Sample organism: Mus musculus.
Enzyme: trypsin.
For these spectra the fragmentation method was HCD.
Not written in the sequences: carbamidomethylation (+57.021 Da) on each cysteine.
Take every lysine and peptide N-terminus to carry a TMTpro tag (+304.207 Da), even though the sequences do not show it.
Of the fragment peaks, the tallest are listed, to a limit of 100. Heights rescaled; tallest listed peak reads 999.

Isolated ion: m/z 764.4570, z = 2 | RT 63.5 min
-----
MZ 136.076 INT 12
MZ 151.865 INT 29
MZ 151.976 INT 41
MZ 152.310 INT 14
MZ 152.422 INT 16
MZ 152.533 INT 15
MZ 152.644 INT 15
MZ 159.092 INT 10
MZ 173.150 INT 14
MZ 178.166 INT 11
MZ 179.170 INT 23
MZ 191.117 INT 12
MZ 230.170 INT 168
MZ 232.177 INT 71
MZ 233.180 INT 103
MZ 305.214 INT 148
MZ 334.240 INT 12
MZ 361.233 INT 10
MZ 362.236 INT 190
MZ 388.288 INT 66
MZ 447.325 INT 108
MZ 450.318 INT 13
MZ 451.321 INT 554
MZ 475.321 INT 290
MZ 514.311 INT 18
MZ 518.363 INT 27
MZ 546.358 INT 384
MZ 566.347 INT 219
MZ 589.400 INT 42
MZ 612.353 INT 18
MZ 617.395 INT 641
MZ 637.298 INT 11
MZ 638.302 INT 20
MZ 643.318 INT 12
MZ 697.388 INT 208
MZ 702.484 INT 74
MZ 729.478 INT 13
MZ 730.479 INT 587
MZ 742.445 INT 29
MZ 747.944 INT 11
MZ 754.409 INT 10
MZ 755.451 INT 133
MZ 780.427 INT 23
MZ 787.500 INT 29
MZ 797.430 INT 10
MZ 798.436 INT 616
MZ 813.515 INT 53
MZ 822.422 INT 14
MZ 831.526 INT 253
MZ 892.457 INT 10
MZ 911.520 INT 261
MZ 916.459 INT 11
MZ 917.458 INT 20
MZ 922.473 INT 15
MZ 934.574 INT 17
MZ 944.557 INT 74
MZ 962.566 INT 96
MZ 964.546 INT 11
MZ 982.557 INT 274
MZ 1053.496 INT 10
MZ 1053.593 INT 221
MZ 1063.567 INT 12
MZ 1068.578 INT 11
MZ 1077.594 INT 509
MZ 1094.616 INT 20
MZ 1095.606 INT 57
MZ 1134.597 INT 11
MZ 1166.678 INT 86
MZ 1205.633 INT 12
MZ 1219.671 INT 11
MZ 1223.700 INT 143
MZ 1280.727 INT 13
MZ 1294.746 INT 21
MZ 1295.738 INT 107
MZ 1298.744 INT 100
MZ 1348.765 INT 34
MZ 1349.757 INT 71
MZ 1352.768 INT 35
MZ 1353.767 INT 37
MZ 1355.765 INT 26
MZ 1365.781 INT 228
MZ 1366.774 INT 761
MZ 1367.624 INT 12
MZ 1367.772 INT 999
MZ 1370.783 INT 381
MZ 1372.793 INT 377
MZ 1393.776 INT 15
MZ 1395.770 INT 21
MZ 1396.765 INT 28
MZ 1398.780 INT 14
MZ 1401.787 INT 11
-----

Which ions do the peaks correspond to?
ion	m/z
tag ion	305.21
a1	334.24
b1	362.24
a2	447.33
y1	451.32
b2	475.32
a3	518.36
b3	546.36
y2	566.35
a4	589.40
b4	617.40
y3	697.39
a5	702.48
b5	730.48
prec-18^2	755.45
y4-18	780.43
y4	798.44
b6-18	813.52
b6	831.53
y5	911.52
a7	934.57
b7-18	944.56
b7	962.57
y6-18	964.55
y6	982.56
y7	1053.59
b8	1077.59
y8	1166.68

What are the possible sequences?
GLAAITMDK (99%)

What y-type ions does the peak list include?
y1, y2, y3, y4, y5, y6, y7 and y8.

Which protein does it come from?
Intermembrane lipid transfer protein VPS13C (Vps13c, Q8BX70), residues 3483 to 3491.

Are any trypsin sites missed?
No.